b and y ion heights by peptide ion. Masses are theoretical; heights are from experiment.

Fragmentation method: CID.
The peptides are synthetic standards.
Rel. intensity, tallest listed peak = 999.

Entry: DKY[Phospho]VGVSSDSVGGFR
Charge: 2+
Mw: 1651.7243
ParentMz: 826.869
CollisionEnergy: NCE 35
mass_to_charge: [244.129, 322.187, 379.209, 412.698, 415.178, 436.230, 458.694, 487.159, 516.208, 535.299, 583.794, 586.227, 609.258, 622.331, 637.769, 643.249, 666.279, 705.308, 737.358, 739.814, 742.317, 769.356, 911.422, 916.381, 1010.490, 1031.408, 1067.512, 1118.440, 1166.580, 1217.509, 1274.530, 1331.552, 1409.610, 1478.620]
y: [20, 20, 30, 20, 10, 160, 20, 380, 20, 50, 20, 290, 40, 599, 20, 90, 10, 60, 120, 40, 410, 529, 879, 40, 180, 280, 999, 30, 609, 90, 40, 40, 220, 30]
ann: ["b2", "y2", "y3", "y8²⁺", "b7²⁺", "y4", "b8²⁺", "b3", "b9²⁺", "y5", "y12²⁺", "b4", "b11²⁺", "y6", "b12²⁺", "b5", "b13²⁺", "y13²⁺", "y7", "b14²⁺", "b6", "y14²⁺", "y9", "b8", "y10", "b9", "y11", "b10", "y12", "b11", "b12", "b13", "y13", "b14"]

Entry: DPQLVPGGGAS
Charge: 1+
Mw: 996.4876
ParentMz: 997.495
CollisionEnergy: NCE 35
mass_to_charge: [341.146, 445.204, 454.230, 544.273, 553.298, 650.351, 657.357, 707.372, 764.394, 785.415, 821.415, 882.468, 892.452]
y: [20, 999, 70, 120, 470, 20, 30, 20, 60, 40, 70, 50, 270]
ann: ["b3", "y6", "b4", "y7", "b5", "b6", "y8", "b7", "b8", "y9", "b9", "y10", "b10"]

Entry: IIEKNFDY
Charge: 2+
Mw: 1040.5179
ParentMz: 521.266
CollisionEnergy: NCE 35
mass_to_charge: [182.081, 227.175, 297.108, 356.218, 430.729, 444.177, 464.724, 558.219, 598.356, 686.314, 745.424, 815.357, 860.451, 928.441]
y: [110, 290, 60, 40, 110, 10, 60, 10, 20, 100, 60, 999, 320, 60]
ann: ["y1", "b2", "y2", "b3", "b7²⁺", "y3", "y7²⁺", "y4", "b5", "y5", "b6", "y6", "b7", "y7"]

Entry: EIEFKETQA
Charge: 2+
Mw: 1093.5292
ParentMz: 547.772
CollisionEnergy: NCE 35
mass_to_charge: [218.114, 243.134, 319.161, 372.177, 388.695, 426.709, 439.219, 448.204, 483.251, 503.248, 519.245, 576.299, 647.340, 723.367, 776.383, 852.410, 877.430, 1005.489]
y: [40, 470, 30, 180, 20, 30, 50, 90, 50, 809, 180, 140, 60, 240, 70, 999, 220, 20]
ann: ["y2", "b2", "y3", "b3", "b6²⁺", "y7²⁺", "b7²⁺", "y4", "y8²⁺", "b8²⁺", "b4", "y5", "b5", "y6", "b6", "y7", "b7", "b8"]